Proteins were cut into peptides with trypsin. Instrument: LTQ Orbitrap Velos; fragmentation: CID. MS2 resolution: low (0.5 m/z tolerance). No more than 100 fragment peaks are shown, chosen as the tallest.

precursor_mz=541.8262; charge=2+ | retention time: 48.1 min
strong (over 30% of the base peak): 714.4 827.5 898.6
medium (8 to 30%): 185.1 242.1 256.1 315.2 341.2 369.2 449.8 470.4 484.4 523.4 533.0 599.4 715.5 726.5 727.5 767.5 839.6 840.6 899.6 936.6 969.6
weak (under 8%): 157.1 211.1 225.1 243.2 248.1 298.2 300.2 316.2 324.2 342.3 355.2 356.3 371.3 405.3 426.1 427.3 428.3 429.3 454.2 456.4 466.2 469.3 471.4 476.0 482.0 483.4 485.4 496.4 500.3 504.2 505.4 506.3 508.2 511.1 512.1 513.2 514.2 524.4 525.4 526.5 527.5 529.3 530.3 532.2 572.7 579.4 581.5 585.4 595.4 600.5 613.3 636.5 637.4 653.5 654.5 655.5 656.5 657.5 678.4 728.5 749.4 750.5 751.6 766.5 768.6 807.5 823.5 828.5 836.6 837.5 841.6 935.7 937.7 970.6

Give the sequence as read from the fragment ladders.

Converting the precursor at m/z 541.8262 (2+) to neutral mass gives 1081.638 Da.

y series, read from the C-terminus, starting from water plus a proton (19.018):
y? 470.4: +451.4 = an unread stretch
y? 599.4: +129.0 = E
y? 714.4: +115.0 = D
y? 827.5: +113.1 = L/I
y? 898.6: +71.1 = A
y? 969.6: +71.0 = A
Mass difference, last y ion to MH+: 113.0 = L/I

The b ladder begins at 1.007 (a proton) and is read from the N-terminus:
b2 185.1: +184.1 = tentatively A + L/I, or P + S, order unknown
b3 256.1: +71.0 = A
b4 369.2: +113.1 = L/I
b5 484.4: +115.2 = D
b6 613.3: +128.9 = E
b8 823.5: +210.2 = tentatively L/I + P, order unknown
b9 936.6: +113.1 = L/I
MH+ less water exceeds the last b ion by 128.0, corresponding to K/Q

Sequence with mass gaps: LAALDE[gap 210.2]L(K/Q). Leu and Ile weigh the same, so both are written L.

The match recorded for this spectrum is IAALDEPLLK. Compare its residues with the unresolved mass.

Gap 210.2 -> PL (210.137)
Its calculated mass is 1081.638 Da, and the precursor gives 1081.638.

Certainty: very high, 99%
Peak annotations:
470.4,y4+
599.4,y5+
714.4,y6+
827.5,y7+
898.6,y8+
449.8,y8++
969.6,y9+
185.1,b2+
256.1,b3+
369.2,b4+
484.4,b5+
613.3,b6+
823.5,b8+
936.6,b9+
355.2,y3-H2O+
157.1,a2+
341.2,a4+
533.0,parent-H2O++
471.4,y4+ iso1
600.5,y5+ iso1
715.5,y6+ iso1
828.5,y7+ iso1
899.6,y8+ iso1
937.7,b9+ iso1
970.6,y9+ iso1